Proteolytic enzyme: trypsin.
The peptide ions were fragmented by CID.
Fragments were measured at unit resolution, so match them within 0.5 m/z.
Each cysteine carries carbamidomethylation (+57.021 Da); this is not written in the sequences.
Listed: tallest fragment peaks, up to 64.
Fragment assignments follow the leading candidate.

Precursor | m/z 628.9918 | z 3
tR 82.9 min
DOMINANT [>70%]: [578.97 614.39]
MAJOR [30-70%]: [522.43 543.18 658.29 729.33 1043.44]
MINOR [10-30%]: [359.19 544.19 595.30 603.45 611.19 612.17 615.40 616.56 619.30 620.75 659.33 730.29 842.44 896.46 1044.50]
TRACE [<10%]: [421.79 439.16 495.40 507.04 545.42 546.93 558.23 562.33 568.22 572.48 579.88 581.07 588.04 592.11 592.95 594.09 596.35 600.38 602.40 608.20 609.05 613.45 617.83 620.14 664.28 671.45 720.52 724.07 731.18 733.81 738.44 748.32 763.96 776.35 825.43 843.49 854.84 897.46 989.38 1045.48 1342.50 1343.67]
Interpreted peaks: y3 +PDK 359.19 | y5 +PS 543.18 | y6 +D 658.29 | y7 +A 729.33 | y8 +L 842.44 | y8^2+ 421.79 | y9 +F 989.38 | y9^2+ 495.40 | y14^2+ 724.07 | b4 439.16 | b9 896.46 | b10 +F 1043.44 | b10^2+ 522.43 | b11^2+ +L 578.97 | b12^2+ +A 614.39 | b14^2+ +DP 720.52 | b15^2+ +S 763.96 | b6 or y11^2+ 595.30 | y5 isotope 544.19 | y6 isotope 659.33 | y7 isotope 730.29 | y8 isotope 843.49 | b9 isotope 897.46 | b10 isotope 1044.50
Candidate: DPILGVTEAFLADPSPDK (0.99)
Calculated monoisotopic mass: 1883.9517 Da
Measured neutral mass: 1883.954 Da
Order not shown by the fragments: D1-L4, G5-A9, P16-K18